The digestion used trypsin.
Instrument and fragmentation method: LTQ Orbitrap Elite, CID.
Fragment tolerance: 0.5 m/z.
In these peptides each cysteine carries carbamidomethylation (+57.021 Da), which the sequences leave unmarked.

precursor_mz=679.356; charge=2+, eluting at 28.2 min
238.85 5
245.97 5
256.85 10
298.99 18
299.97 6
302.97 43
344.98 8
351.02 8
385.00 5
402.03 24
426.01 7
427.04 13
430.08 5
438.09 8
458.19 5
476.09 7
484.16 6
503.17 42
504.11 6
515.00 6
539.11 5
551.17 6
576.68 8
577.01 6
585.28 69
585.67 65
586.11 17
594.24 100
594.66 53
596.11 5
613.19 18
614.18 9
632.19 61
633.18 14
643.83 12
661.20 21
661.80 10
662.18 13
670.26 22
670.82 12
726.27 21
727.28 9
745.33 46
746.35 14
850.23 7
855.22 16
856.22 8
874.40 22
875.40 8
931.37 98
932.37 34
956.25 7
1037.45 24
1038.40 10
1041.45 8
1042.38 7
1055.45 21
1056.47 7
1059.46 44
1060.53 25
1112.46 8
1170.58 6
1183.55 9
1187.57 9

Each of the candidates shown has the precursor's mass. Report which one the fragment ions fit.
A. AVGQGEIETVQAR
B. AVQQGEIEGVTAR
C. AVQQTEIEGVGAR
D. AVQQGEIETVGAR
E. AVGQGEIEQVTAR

D

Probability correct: 99%
Labelled peaks: 245.97 = y2, 302.97 = y3, 402.03 = y4, 503.17 = y5, 632.19 = y6, 745.33 = y7, 874.40 = y8, 931.37 = y9, 1059.46 = y10, 1187.57 = y11, 594.24 = y11++, 643.83 = y12++, 298.99 = b3, 427.04 = b4, 484.16 = b5, 613.19 = b6, 726.27 = b7, 855.22 = b8, 956.25 = b9, 1055.45 = b10, 1112.46 = b11, 1183.55 = b12, 1041.45 = y10-H2O, 596.11 = b6-NH3, 1037.45 = b10-H2O, 670.26 = parent-H2O++, 504.11 = y5 M+1, 633.18 = y6 M+1, 746.35 = y7 M+1, 856.22 = b8 M+1, 875.40 = y8 M+1, 932.37 = y9 M+1, 1056.47 = b10 M+1, 1060.53 = y10 M+1